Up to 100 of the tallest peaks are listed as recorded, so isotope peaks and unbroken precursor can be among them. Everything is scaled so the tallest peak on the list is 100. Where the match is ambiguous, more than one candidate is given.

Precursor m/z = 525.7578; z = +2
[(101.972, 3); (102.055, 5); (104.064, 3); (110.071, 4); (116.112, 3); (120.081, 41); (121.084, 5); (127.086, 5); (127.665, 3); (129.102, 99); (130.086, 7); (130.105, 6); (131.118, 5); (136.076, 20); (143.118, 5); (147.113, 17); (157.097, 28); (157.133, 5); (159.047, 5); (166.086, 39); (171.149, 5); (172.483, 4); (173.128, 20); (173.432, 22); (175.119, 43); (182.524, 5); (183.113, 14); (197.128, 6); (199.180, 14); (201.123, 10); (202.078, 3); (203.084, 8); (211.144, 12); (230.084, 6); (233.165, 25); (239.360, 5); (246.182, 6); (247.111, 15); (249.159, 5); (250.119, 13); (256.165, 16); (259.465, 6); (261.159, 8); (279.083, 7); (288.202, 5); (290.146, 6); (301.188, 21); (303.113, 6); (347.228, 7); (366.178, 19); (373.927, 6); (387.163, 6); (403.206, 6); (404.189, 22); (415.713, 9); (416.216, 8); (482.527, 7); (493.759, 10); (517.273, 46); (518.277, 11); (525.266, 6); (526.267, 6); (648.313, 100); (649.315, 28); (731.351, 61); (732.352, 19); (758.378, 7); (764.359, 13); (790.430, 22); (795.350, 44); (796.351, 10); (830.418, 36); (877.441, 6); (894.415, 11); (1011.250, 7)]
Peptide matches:
1) GVVM[Oxidation]MLNDR (prob. 99%)
Theoretical neutral mass: 1049.4998 Da | Precursor mass error: +1.2 ppm | Intensity explained: 54%
Ion assignments:
129.102: a2
130.105: a2 13C
157.097: b2
175.119: y1
247.111: internal VM[Oxidation]
256.165: b3
279.083: internal M[Oxidation]M
290.146: y2
387.163: y3-NH3
403.206: b4
404.189: y3
493.759: parent-CH4SO 2+
517.273: y4
518.277: y4 13C
648.313: y5
649.315: y5 13C
731.351: y6-CH4SO
732.352: y6-CH4SO 13C
795.350: y6
796.351: y6 13C
830.418: y7-CH4SO
894.415: y7

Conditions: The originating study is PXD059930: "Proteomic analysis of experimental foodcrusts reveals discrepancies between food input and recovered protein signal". Cleaved with trypsin. Fragmentation by HCD; spectra measured on Orbitrap Fusion.